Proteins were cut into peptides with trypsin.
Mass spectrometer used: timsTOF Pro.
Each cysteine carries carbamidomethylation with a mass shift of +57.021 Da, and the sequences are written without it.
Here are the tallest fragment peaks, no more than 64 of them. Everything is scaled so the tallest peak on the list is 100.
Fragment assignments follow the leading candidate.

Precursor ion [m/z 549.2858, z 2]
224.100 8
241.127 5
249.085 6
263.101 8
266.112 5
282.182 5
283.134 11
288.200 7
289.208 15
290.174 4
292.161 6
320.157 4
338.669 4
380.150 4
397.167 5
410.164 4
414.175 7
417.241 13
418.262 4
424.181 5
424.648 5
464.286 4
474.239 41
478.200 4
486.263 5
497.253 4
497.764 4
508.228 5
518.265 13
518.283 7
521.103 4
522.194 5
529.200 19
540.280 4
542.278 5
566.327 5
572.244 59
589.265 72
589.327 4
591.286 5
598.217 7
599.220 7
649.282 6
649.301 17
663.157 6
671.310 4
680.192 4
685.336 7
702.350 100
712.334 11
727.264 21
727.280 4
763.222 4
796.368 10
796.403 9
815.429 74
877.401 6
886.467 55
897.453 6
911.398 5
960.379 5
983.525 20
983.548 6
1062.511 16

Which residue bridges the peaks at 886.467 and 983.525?
The two peaks differ by 97.058; this matches proline (P), residue mass 97.053.

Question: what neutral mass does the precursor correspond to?
First m/z − 1.00728, then × 2: 1096.557 Da.

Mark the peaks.
- y4, 474.24
- y5, 589.27
- y6, 702.35
- y7, 815.43
- y8, 886.47
- y9, 983.53
- b3, 283.13
- y5-NH3, 572.24
- b3-NH3, 266.11
- prec-H2O++, 540.28
- PAL internal, 282.18

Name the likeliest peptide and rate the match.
{"NPALIDNANR": "99%"}
Likely interfering peptide: STDFMAANSR (2+), giving y5 518.27, y6 649.30, y7 796.37, y8 911.40